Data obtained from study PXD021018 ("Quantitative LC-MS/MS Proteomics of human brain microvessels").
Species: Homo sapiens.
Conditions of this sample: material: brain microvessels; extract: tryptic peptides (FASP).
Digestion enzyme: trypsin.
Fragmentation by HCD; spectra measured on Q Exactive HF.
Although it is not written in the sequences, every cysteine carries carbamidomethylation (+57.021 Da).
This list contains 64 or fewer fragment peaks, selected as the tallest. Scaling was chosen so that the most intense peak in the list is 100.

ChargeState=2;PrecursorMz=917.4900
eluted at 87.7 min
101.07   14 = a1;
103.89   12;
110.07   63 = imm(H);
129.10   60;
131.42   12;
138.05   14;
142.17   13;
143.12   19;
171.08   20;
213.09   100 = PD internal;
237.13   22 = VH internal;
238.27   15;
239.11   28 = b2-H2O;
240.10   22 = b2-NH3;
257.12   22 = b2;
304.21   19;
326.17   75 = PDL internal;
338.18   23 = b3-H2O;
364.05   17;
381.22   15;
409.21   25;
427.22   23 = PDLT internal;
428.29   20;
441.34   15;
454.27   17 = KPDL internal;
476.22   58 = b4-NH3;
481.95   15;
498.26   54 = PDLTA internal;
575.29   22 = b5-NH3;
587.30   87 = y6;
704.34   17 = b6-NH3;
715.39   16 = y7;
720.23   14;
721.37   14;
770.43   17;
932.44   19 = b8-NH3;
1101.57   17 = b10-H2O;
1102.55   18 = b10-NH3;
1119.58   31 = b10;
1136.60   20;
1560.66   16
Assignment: QQVHVELDVAKPDLTAA (90%)
Formula: C80H132N22O27
Calculated mass: 1832.9632 Da
Intensity explained: 67%
Bonds covered: 3 of 16
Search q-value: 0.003
Protein match: Glial fibrillary acidic protein (GFAP, P14136)
Residues: 218-234
Measured neutral mass: 1832.965 Da
Termini: one end was not made by the enzyme
Residues the ladder does not order: V3-A10, P12-A17